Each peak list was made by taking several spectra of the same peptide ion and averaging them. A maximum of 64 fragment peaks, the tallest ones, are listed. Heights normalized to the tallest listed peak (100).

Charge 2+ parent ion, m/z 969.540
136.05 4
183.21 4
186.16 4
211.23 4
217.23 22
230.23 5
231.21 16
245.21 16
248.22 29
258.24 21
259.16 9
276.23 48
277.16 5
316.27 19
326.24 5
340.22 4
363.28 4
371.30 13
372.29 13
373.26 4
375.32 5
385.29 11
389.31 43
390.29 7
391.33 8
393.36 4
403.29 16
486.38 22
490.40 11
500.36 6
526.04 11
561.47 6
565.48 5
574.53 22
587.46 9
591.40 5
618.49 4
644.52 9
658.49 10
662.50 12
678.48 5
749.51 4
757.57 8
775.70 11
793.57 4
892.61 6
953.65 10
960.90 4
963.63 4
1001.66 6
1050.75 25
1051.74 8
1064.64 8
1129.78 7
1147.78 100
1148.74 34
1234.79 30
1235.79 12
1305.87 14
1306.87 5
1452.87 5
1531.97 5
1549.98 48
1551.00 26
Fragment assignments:
y5 587.46
y6 +A 658.49
y7 +V 757.57
y9 +PV 953.65
y10 +P 1050.75
y10^2 526.04
y11 +P 1147.78
y11^2 574.53
y12 +S 1234.79
y13 +A 1305.87
y15 +PF 1549.98
y15^2 775.70
y11-18 1129.78
y11-18^2 565.48
y13-18^2 644.52
b10-18 1064.64
a2 248.22
b2-18 or y2-18 258.24
y2 or b2 276.23
b3-18 or y3-18 371.30
y3 or b3 389.31
b4 or y4 486.38
y10 isotope 1051.74
y11 isotope 1148.74
y12 isotope 1235.79
y13 isotope 1306.87
y15 isotope 1551.00
Sequence: QFIPFASPPPVVATPLEK, probability 0.98
Modified residues: none | Order not shown by the fragments: Q1-I3, P4-F5, P10-V11, T14-K18

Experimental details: The analysed material came from Zea mays. Fragmented by HCD. Fragment masses are of low resolution, good to about 0.5 m/z.